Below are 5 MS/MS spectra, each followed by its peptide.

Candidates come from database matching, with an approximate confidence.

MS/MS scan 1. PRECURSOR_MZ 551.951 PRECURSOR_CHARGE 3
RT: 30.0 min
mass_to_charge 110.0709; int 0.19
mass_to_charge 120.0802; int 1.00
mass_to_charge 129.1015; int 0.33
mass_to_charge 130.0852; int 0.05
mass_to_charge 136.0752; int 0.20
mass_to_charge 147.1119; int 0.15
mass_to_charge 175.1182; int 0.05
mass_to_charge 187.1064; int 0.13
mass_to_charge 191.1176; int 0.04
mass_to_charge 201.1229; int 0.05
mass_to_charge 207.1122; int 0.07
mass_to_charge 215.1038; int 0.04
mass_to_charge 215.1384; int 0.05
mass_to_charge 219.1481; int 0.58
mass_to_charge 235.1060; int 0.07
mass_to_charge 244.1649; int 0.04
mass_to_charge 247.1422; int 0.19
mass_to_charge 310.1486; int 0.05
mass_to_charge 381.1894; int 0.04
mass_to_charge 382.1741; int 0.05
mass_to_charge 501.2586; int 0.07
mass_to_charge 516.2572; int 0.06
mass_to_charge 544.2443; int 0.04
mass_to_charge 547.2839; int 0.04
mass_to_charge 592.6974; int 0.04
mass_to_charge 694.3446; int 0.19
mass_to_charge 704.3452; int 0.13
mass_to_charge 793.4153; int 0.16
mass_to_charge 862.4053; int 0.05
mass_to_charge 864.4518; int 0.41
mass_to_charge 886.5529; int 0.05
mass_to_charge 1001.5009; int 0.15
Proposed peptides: {"VFAYATHAVFSGNAAK": 0.90}
PTMs: none; Backbone bonds with an ion: 7 of 15; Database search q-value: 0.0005; Protein's organism: Vibrio cholerae
Annotated peaks:
| m/z | ion |
|---|---|
| 110.0709 | imm. H |
| 120.0802 | imm. F |
| 129.1015 | y1-H2O+ |
| 130.0852 | y1-NH3+ |
| 136.0752 | imm. Y |
| 147.1119 | y1+ |
| 201.1229 | y2-NH3+ |
| 207.1122 | int(AY-CO) |
| 219.1481 | a2+ |
| 235.1060 | int(AY) |
| 247.1422 | b2+ |
| 310.1486 | int(ATH) |
| 382.1741 | int(FAY) |
| 501.2586 | y10++ |
| 547.2839 | y6+ |
| 694.3446 | y7+ |
| 704.3452 | y14++ |
| 793.4153 | y8+ |
| 864.4518 | y9+ |
| 1001.5009 | y10+ |

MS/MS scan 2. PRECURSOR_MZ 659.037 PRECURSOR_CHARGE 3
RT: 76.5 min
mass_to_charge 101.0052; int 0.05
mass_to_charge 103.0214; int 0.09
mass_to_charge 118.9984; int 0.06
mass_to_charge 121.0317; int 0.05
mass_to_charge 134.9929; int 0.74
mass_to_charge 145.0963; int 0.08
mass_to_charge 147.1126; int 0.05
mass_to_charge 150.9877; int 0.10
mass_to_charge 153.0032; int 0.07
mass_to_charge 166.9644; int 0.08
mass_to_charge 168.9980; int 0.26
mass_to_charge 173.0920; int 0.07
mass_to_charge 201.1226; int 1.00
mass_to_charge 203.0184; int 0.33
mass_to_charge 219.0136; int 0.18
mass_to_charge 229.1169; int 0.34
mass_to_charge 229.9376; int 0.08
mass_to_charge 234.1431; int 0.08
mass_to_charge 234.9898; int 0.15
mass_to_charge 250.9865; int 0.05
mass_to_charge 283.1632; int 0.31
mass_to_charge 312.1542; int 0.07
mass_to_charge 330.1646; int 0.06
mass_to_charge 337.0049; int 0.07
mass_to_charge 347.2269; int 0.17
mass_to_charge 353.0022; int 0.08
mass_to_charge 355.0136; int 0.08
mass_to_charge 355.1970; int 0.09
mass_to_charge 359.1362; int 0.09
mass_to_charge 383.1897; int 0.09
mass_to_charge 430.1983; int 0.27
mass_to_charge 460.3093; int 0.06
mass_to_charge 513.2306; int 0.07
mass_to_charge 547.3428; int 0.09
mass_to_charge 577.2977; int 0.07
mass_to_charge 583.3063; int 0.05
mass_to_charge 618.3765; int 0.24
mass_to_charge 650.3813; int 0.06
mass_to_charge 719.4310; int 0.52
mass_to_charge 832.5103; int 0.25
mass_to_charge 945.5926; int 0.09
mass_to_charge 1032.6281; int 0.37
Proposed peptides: {"DITATVDNISLITASILSK": 0.99}
PTMs: none; Backbone bonds with an ion: 12 of 18; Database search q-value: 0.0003; Protein's organism: Vibrio cholerae
Annotated peaks:
| m/z | ion |
|---|---|
| 145.0963 | int(TA-CO) |
| 147.1126 | y1+ |
| 173.0920 | int(TA) |
| 201.1226 | a2+ |
| 229.1169 | b2+ |
| 234.1431 | y2+ |
| 312.1542 | b3-H2O+ |
| 330.1646 | b3+ |
| 347.2269 | y3+ |
| 383.1897 | b4-H2O+ |
| 460.3093 | y4+ |
| 547.3428 | y5+ |
| 583.3063 | b6-H2O+ |
| 618.3765 | y6+ |
| 719.4310 | y7+ |
| 832.5103 | y8+ |
| 945.5926 | y9+ |
| 1032.6281 | y10+ |

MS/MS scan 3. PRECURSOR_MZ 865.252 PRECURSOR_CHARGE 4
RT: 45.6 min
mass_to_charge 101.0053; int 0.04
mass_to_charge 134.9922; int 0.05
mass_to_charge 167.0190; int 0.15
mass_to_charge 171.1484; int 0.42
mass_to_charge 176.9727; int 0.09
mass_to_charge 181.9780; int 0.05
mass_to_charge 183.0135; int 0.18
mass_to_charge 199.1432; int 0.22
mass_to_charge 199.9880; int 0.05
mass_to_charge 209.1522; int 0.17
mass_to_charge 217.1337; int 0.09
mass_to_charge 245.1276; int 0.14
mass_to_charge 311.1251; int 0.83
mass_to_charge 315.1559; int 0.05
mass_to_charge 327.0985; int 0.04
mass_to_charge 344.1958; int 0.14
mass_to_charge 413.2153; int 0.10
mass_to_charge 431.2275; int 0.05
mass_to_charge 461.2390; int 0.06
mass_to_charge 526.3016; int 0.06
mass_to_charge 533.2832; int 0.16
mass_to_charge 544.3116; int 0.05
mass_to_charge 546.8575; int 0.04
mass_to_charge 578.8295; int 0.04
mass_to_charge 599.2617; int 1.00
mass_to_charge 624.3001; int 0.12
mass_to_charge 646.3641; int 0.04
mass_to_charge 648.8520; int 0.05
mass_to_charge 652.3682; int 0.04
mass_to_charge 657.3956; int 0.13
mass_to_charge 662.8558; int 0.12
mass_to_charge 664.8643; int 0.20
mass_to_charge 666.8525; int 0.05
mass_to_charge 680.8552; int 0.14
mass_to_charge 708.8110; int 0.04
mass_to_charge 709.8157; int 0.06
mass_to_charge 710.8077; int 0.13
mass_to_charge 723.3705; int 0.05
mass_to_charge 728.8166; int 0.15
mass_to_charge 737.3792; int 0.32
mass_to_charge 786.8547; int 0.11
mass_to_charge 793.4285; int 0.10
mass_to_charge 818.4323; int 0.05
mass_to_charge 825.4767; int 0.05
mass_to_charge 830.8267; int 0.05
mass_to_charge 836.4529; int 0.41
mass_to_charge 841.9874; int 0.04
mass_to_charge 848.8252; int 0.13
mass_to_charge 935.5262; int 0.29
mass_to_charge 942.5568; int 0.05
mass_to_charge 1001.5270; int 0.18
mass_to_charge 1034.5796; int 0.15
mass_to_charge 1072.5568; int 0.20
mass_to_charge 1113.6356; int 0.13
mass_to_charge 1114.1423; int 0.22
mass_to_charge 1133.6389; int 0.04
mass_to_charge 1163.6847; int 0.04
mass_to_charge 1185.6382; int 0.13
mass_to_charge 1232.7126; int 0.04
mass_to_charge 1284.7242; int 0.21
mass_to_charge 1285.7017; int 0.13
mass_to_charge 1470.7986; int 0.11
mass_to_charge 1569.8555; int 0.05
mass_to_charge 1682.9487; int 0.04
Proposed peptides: {"VVPSYLYLVVVPFVSIIVSVVLAHAFIGPFGR": 0.90}
PTMs: none; Backbone bonds with an ion: 15 of 31; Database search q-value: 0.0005; Protein's organism: Vibrio cholerae
Annotated peaks:
| m/z | ion |
|---|---|
| 171.1484 | a2+ |
| 199.1432 | b2+ |
| 344.1958 | int(VPF) |
| 431.2275 | int(PFVS) |
| 461.2390 | int(PSYL) |
| 533.2832 | y5+ |
| 544.3116 | int(PFVSI) |
| 624.3001 | int(PSYLY) |
| 646.3641 | y6+ |
| 657.3956 | int(PFVSII) |
| 737.3792 | int(PSYLYL) |
| 793.4285 | y7+ |
| 841.9874 | y16++ |
| 935.5262 | b8+ |
| 1001.5270 | y9+ |
| 1034.5796 | b9+ |
| 1072.5568 | y10+ |
| 1113.6356 | y21++ |
| 1114.1423 | y21++ 13C |
| 1133.6389 | b10+ |
| 1185.6382 | y11+ |
| 1232.7126 | b11+ |
| 1284.7242 | y12+ |
| 1470.7986 | y14+ |
| 1569.8555 | y15+ |
| 1682.9487 | y16+ |

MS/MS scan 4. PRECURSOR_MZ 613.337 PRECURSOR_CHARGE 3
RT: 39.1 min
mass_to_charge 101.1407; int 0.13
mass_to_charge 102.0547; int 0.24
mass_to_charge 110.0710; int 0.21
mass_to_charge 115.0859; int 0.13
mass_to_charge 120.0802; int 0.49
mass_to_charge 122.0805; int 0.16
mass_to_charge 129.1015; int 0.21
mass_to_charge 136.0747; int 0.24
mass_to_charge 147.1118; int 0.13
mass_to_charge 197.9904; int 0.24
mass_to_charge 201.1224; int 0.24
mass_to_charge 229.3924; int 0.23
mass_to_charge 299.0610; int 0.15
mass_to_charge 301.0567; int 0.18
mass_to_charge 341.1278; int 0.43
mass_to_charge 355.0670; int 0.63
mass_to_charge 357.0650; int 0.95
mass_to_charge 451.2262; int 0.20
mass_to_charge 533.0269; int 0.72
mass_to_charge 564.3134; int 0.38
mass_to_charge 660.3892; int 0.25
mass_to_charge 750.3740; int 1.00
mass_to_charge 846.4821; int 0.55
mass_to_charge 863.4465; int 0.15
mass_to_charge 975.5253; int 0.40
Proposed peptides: {"HDVVLGEIESVTIDAIK": 0.90}
PTMs: none; Backbone bonds with an ion: 7 of 16; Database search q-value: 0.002; Protein's organism: Vibrio cholerae
Annotated peaks:
| m/z | ion |
|---|---|
| 102.0547 | imm. E |
| 110.0710 | imm. H |
| 129.1015 | y1-H2O+ |
| 147.1118 | y1+ |
| 451.2262 | b4+ |
| 564.3134 | b5+ |
| 660.3892 | y6+ |
| 750.3740 | b7+ |
| 846.4821 | y8+ |
| 863.4465 | b8+ |
| 975.5253 | y9+ |

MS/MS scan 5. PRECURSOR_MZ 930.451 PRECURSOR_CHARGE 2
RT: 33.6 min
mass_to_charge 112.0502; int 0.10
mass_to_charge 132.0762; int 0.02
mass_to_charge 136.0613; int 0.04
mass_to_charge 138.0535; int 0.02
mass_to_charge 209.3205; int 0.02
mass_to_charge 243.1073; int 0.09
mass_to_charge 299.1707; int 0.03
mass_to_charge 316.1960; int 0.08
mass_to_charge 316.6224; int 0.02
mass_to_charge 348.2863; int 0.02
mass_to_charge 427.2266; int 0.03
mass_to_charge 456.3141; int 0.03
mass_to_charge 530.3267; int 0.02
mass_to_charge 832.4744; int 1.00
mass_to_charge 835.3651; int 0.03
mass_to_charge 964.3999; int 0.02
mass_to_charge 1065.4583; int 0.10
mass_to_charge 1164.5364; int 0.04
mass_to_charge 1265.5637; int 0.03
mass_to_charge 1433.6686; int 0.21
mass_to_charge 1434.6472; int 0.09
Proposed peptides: {"IANQPATVTESEQDQTK": 0.90}
PTMs: none; Backbone bonds with an ion: 7 of 16; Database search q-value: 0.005; Protein's organism: Vibrio cholerae
Annotated peaks:
| m/z | ion |
|---|---|
| 299.1707 | b3+ |
| 427.2266 | b4+ |
| 835.3651 | y7+ |
| 964.3999 | y8+ |
| 1065.4583 | y9+ |
| 1164.5364 | y10+ |
| 1265.5637 | y11+ |
| 1433.6686 | y13+ |

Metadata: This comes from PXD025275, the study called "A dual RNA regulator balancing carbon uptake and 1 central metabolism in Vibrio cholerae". The sample originates from Vibrio cholerae O1 biovar El Tor str. N16961. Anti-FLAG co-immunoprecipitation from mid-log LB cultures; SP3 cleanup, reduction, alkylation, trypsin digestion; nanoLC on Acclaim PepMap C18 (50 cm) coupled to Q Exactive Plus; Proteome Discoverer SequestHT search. Protease: trypsin. Mass spectrometer: Q Exactive Plus. Fragmentation method: HCD.